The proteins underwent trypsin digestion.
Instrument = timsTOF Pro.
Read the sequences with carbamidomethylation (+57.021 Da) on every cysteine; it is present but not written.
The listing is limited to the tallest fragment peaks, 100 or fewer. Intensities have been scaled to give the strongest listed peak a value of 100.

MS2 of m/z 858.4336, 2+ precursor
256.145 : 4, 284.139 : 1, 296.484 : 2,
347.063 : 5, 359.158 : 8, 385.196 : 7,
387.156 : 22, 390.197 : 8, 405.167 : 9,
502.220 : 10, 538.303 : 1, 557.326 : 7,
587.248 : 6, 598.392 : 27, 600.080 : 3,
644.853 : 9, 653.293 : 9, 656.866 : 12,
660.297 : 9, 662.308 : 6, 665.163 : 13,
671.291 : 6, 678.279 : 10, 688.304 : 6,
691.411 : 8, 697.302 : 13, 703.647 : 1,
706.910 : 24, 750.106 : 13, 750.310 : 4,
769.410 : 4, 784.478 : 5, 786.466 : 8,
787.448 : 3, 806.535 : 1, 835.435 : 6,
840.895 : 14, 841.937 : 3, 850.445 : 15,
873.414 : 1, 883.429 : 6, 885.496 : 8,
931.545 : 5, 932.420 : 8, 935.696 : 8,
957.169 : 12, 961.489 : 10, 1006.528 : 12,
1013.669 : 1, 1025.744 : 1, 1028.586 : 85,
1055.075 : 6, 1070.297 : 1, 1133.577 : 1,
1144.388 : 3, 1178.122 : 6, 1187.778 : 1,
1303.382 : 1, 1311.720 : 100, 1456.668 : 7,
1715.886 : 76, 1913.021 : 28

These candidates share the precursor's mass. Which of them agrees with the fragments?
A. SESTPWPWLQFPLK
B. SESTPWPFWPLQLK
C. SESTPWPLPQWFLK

Answer: B
b and y ions matched to peaks: 7 for A, 10 for B and 7 for C.

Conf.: probable, 90%
Fragment assignments: 256.145 is int PW-CO, 284.139 is int PW, 387.156 is b4-H2O, 405.167 is b4, 502.220 is b5, 598.392 is y5, 688.304 is b6, 769.410 is int PFWPLQ, 784.478 is y6, 931.545 is y7, 932.420 is b8, 1028.586 is y8, 1311.720 is y10, 1456.668 is b12, 1715.886 is parent